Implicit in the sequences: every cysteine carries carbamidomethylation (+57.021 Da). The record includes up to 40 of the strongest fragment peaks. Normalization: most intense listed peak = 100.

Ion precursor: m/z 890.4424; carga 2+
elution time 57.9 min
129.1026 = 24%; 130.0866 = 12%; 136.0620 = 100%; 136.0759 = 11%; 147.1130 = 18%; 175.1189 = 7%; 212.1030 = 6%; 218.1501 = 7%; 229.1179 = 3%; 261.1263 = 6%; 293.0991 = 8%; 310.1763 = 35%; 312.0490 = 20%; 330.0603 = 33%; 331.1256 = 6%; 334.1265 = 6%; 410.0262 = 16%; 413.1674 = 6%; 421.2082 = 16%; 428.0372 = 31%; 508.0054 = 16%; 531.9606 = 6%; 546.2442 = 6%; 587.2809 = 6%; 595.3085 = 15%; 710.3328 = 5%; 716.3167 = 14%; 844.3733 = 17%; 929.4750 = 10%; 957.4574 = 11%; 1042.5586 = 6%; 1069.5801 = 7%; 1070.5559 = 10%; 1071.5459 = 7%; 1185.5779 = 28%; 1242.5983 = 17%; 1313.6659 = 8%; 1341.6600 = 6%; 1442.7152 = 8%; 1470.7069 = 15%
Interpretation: DRSEVEQILDGVEYK
ID confidence: secure, 99%
Modifications: none | Elemental formula: C76H122N20O29 | Monoisotopic mass: 1778.8687 Da | Mass error: +0.9 ppm | Explained intensity: 50% | Bonds covered: 10 of 14 | Precursor neutral mass: 1778.870 Da | Order not shown by the fragments: D1-V5
Marked peaks: 129.10 [y1-H2O] | 130.09 [y1-NH3] | 136.08 [imm. Y] | 147.11 [y1] | 229.12 [int EV] | 310.18 [y2] | 421.21 [y3-H2O] | 587.28 [b5] | 595.31 [y5] | 710.33 [y6] | 716.32 [b6] | 844.37 [b7] | 929.48 [a8] | 957.46 [b8] | 1042.56 [a9] | 1070.56 [b9] | 1185.58 [b10] | 1242.60 [b11] | 1313.67 [a12] | 1341.66 [b12] | 1442.72 [a13] | 1470.71 [b13]

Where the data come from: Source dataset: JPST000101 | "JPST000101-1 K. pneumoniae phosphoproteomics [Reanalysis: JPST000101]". The specimen is from Klebsiella pneumoniae. The sample: extract: phosphopeptide enrichment. Proteins were proteolysed with trypsin. The instrument used was TripleTOF 5600.